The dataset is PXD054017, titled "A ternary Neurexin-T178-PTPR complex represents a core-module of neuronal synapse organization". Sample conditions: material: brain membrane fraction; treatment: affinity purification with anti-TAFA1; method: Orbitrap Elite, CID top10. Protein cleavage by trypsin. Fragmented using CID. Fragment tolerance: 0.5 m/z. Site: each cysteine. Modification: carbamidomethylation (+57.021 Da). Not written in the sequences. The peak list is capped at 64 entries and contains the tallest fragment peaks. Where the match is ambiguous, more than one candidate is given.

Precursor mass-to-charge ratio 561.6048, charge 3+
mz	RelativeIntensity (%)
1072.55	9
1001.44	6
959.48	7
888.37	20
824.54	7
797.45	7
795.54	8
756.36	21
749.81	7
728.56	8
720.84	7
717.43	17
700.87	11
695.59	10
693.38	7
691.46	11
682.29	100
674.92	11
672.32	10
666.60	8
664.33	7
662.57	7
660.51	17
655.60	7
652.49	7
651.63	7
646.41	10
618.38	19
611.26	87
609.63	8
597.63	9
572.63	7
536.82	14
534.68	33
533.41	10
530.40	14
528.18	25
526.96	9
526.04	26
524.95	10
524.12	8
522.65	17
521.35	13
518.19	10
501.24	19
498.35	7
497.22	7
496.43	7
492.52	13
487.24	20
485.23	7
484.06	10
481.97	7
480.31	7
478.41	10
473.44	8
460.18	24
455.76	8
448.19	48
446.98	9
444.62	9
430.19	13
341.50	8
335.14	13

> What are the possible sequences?
GNALKEDCIAYICR
P(correct): 99%

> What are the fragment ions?
y2 at 335.14 | y3 at 448.19 | y4 at 611.26 | y5 at 682.29 | y7++ at 478.41 | y11++ at 720.84 | y12++ at 756.36 | b8 at 888.37 | b8++ at 444.62 | b9 at 1001.44 | b9++ at 501.24 | b10 at 1072.55 | b10++ at 536.82 | b11++ at 618.38 | b12++ at 674.92 | y3-H2O at 430.19

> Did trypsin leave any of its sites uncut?
1, namely after K5.

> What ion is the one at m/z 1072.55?
mz=1072.55; ion=b10; description=the first 10 residues (GNALKEDCIA), charge 1+